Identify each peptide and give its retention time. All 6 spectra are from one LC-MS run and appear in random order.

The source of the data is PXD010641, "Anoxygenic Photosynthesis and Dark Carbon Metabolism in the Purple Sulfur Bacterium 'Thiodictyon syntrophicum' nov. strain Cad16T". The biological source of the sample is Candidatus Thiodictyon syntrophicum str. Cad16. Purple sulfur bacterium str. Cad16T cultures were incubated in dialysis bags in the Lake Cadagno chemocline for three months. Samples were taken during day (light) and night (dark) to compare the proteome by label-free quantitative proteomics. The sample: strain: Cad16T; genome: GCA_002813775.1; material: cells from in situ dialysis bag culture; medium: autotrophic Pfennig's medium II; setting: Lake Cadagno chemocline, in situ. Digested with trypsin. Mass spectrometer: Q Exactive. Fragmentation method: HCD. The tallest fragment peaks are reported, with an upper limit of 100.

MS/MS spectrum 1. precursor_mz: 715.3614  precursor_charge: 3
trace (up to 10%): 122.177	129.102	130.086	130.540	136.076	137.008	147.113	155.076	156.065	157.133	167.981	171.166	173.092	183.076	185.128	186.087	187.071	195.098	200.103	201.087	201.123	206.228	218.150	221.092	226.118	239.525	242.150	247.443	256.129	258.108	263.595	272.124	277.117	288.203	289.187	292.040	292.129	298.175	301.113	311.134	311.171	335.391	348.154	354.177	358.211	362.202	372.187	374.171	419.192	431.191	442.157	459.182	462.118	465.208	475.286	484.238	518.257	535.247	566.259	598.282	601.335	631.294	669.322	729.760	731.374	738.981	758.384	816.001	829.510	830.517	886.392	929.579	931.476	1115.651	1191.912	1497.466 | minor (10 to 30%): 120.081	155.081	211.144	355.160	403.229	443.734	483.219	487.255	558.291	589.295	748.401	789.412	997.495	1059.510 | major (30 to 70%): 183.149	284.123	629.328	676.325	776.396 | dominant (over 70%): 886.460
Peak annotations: [(120.081, "F immonium"), (129.102, "y(1)-H2O"), (130.086, "y(1)-NH3"), (147.113, "y(1)"), (155.081, "int PG"), (173.092, "int EA-CO"), (183.076, "int EA-H2O"), (183.149, "a(2)"), (186.087, "int NA"), (187.071, "int GE"), (200.103, "int AQ"), (201.087, "int EA"), (201.123, "y(2)-NH3"), (211.144, "b(2)"), (218.150, "y(2)"), (226.118, "int QP"), (258.108, "int GEA"), (272.124, "int EAA"), (277.117, "int FE"), (284.123, "int PGE"), (289.187, "y(3)"), (298.175, "int PIS"), (301.113, "int ADN"), (348.154, "int FEA"), (355.160, "int PGEA"), (358.211, "b(3)"), (403.229, "y(4)"), (419.192, "int FEAA"), (431.191, "int FPGE"), (443.734, "y(9)^2"), (483.219, "int PGEAQ"), (484.238, "int PISAD"), (487.255, "b(4)"), (518.257, "y(5)"), (558.291, "b(5)"), (589.295, "y(6)"), (598.282, "int PISADN"), (601.335, "a(6)"), (629.328, "b(6)"), (676.325, "y(7)"), (748.401, "a(7)"), (776.396, "b(7)"), (789.412, "y(8)"), (886.460, "y(9)"), (997.495, "y(10)-NH3"), (1059.510, "b(10)")]
Match: PLFEAAFPGEAQPISADNAAK - 99%
Recorded at 78.0 min

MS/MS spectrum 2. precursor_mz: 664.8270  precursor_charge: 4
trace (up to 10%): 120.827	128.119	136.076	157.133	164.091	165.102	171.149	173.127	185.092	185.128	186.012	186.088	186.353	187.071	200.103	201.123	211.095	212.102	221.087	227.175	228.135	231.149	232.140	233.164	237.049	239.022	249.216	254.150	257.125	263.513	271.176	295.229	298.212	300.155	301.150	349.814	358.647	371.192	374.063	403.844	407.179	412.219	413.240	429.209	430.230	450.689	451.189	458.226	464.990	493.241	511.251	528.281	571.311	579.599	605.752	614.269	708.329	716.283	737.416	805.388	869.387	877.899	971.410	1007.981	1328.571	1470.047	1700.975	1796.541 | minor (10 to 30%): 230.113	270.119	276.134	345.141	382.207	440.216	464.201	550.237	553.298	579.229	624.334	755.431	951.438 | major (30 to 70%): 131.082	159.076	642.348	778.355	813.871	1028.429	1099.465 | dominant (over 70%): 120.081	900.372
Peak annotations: [(120.081, "F immonium"), (131.082, "a(2)"), (157.133, "int LA-CO"), (159.076, "b(2)"), (185.092, "int PS"), (185.128, "int LA"), (186.088, "int AGG"), (187.071, "int AD"), (200.103, "int QA"), (212.102, "b(3)-H2O"), (227.175, "int IL"), (228.135, "int GGL"), (230.113, "b(3)"), (257.125, "int QAG"), (270.119, "y(3)"), (276.134, "int FQ"), (298.212, "int ILA"), (300.155, "int ADI"), (301.150, "int TQA"), (345.141, "b(4)"), (358.647, "y(7)^2"), (371.192, "int AADI"), (407.179, "y(4)"), (413.240, "int ADIL"), (430.230, "a(5)"), (440.216, "b(5)-H2O"), (450.689, "y(9)^2"), (458.226, "b(5)"), (464.201, "y(5)"), (550.237, "y(12)^2"), (553.298, "b(6)-H2O"), (571.311, "b(6)"), (579.229, "y(6)"), (605.752, "y(13)-NH3^2"), (614.269, "y(13)^2"), (624.334, "b(7)-H2O"), (642.348, "b(7)"), (716.283, "y(7)"), (737.416, "b(8)-H2O"), (755.431, "b(8)"), (778.355, "y(17)^2"), (813.871, "y(18)^2"), (869.387, "y(19)-NH3^2"), (877.899, "y(19)^2"), (900.372, "y(9)"), (951.438, "y(20)^2"), (971.410, "y(10)"), (1007.981, "y(21)^2"), (1028.429, "y(11)"), (1099.465, "y(12)"), (1328.571, "y(14)")]
Match: SAADILALFQAGGLTQAGAPSHN(deam)GHHGG - 99%
Recorded at 84.0 min

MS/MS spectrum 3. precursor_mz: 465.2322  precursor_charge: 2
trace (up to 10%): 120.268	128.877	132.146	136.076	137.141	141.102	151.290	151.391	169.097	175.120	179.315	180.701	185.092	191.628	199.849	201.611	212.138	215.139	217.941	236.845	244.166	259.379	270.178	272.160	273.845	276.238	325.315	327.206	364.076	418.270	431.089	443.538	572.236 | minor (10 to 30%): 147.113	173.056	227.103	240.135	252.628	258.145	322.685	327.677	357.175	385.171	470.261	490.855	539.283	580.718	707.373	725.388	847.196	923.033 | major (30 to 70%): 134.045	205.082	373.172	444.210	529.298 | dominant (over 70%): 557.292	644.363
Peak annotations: [(134.045, "y(1)"), (185.092, "b(2)"), (205.082, "y(2)"), (240.135, "int PAA"), (258.145, "a(3)"), (272.160, "int TGL"), (357.175, "int PTTG"), (373.172, "y(4)"), (444.210, "b(5)"), (470.261, "int PTTGL"), (529.298, "a(6)"), (539.283, "b(6)-H2O"), (557.292, "b(6)"), (707.373, "b(8)-H2O"), (725.388, "b(8)")]
Match: SPTTGLPAAD - 99%
Recorded at 41.1 min

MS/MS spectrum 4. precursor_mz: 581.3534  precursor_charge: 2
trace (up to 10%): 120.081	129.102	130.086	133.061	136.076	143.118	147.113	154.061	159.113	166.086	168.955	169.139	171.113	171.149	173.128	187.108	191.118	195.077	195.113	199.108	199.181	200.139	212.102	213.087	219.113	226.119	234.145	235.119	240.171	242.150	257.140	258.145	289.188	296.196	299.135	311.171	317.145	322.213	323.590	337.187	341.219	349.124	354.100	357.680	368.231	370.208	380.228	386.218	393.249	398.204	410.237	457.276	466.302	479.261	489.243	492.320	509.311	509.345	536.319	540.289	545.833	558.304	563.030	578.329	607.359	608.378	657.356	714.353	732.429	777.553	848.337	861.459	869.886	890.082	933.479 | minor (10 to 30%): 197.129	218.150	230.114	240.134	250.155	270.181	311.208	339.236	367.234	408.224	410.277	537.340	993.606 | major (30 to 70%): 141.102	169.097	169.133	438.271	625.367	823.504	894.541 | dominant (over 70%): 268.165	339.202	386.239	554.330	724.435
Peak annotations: [(129.102, "y(1)-H2O"), (130.086, "y(1)-NH3"), (141.102, "a(2)"), (143.118, "int VA-CO"), (147.113, "y(1)"), (169.097, "b(2)"), (169.133, "int PV-CO"), (171.113, "int VA"), (197.129, "int PV"), (200.139, "y(2)-H2O"), (218.150, "y(2)"), (240.134, "int APA"), (240.171, "a(3)"), (250.155, "b(3)-H2O"), (268.165, "b(3)"), (270.181, "int VAV"), (289.188, "y(3)"), (311.171, "int APAA"), (311.208, "a(4)"), (337.187, "int APAP"), (339.202, "b(4)"), (341.219, "int AVVA"), (367.234, "int PVAV"), (368.231, "y(4)-H2O"), (386.239, "y(4)"), (408.224, "int PAPAA"), (410.277, "a(5)"), (438.271, "b(5)"), (457.276, "y(5)"), (466.302, "int PVAVV"), (509.345, "a(6)"), (537.340, "b(6)"), (545.833, "y(12)^2"), (554.330, "y(6)"), (608.378, "b(7)"), (625.367, "y(7)"), (724.435, "y(8)"), (823.504, "y(9)"), (894.541, "y(10)"), (993.606, "y(11)")]
Match: APVAVVAPAPAAK - 99%
Recorded at 36.7 min

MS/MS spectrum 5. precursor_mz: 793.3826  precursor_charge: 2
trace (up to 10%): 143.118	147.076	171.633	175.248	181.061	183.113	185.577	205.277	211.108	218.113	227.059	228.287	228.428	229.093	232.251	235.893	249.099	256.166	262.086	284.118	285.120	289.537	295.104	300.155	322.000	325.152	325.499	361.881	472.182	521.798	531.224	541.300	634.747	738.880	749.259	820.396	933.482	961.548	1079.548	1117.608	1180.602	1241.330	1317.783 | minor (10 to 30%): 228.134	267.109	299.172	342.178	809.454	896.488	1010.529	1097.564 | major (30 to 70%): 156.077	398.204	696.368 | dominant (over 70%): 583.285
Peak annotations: [(156.077, "y(1)"), (211.108, "b(2)-NH3"), (228.134, "b(2)"), (229.093, "int NN"), (262.086, "int NM(ox)"), (267.109, "y(2)-H2O"), (285.120, "y(2)"), (299.172, "int LGQ"), (325.152, "b(3)-NH3"), (342.178, "b(3)"), (398.204, "y(3)"), (472.182, "b(4)-NH3"), (583.285, "y(5)"), (696.368, "y(6)"), (809.454, "y(7)"), (896.488, "y(8)"), (1010.529, "y(9)"), (1079.548, "y(10)-H2O"), (1097.564, "y(10)"), (1180.602, "y(11)-CH4SO")]
Match: INNM(ox)SNSLLGQLEH - 99%
Recorded at 58.7 min

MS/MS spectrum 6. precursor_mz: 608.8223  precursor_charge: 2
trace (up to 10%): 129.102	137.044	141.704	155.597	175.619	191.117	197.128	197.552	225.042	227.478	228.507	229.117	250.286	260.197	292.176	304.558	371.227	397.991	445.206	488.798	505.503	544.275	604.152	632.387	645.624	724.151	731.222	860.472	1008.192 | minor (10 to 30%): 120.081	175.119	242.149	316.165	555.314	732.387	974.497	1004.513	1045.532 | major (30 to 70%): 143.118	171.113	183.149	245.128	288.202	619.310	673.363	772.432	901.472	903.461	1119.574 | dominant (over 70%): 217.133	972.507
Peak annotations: [(120.081, "F immonium"), (175.119, "y(1)"), (217.133, "a(2)"), (229.117, "int EV"), (242.149, "int QL"), (245.128, "b(2)"), (288.202, "y(2)"), (316.165, "b(3)"), (445.206, "b(4)"), (544.275, "b(5)"), (673.363, "y(5)"), (772.432, "y(6)"), (901.472, "y(7)"), (972.507, "y(8)"), (1119.574, "y(9)")]
Match: PFAEVQEQLR - 99%
Recorded at 44.7 min